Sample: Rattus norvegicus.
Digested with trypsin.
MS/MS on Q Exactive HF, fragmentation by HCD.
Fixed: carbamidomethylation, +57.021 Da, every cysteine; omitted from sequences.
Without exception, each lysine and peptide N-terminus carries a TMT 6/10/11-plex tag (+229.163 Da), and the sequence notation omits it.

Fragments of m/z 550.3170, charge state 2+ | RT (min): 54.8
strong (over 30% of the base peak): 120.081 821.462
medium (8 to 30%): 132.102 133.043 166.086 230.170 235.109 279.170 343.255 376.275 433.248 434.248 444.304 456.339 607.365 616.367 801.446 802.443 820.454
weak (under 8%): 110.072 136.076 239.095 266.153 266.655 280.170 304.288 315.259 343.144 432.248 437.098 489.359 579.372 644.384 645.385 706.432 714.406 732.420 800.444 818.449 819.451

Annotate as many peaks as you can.
120.081: immonium F; 132.102: y1; 136.076: immonium Y; 230.170: whole tag; 279.170: y2; 315.259: a1; 343.255: b1; 444.304: b2; 579.372: a3; 607.365: b3; 706.432: b4; 821.462: b5

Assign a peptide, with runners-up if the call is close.
ITYVDFL - 0.98

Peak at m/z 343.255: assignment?
m/z 343.255 is assigned as b1, that is, the first residue (I), charge 1+.

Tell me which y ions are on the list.
y1 and y2.